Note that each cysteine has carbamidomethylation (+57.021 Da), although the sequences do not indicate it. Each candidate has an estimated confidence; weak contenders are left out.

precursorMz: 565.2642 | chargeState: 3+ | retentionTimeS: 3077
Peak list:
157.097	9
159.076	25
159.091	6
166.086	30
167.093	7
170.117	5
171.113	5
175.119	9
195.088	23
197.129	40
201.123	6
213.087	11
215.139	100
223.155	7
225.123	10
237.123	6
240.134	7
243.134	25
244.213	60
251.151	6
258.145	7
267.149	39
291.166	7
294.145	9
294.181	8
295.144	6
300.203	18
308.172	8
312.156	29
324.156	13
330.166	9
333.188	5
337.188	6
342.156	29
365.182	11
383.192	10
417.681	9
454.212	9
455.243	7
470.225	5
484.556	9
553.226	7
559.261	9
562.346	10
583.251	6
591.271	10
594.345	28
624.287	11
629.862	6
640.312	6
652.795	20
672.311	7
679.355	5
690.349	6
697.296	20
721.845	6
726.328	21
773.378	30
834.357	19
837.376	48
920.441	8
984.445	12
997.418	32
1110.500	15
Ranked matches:
1. EIFGHIYHNECFK	0.99
Molecular formula: C78H108N20O21S; Precursor mass error: -0.6 ppm; Intensity explained: 37%; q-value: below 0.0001; Organism: Entamoeba histolytica; Measured neutral mass: 1692.771 Da
What each peak is:
ion	m/z
a2	215.139
y7	997.418
FGH internal	342.156
b2	243.134
y11^2	726.328
y10^2	652.795
y5	697.296
y6	834.357
y8	1110.500
y9^2	624.287
b2-H2O	225.123
y11^3	484.556
y3	454.212
y6^2	417.681
precursor-H2O^3	559.261
y2	294.181
GHI internal	308.172
y4	583.251
b6-H2O	679.355
Likely co-fragmented peptide: FFGNLM[+15.9949]DSGK (2+), giving y3 291.166, b2 295.144, y5 553.226, y8 837.376, y9 984.445

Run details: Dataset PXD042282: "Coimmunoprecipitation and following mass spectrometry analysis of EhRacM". The sample was taken from Entamoeba histolytica HM-1:IMSS. Sample details: strain: HM-1:IMSS; material: trophozoites; genotype: empty vector (pEhEx-HA mock); treatment: DSP crosslinking; medium: BIS medium; extract: anti-HA co-immunoprecipitation eluate. Cleavage enzyme: trypsin. Mass spectrometer used: Orbitrap Fusion Lumos.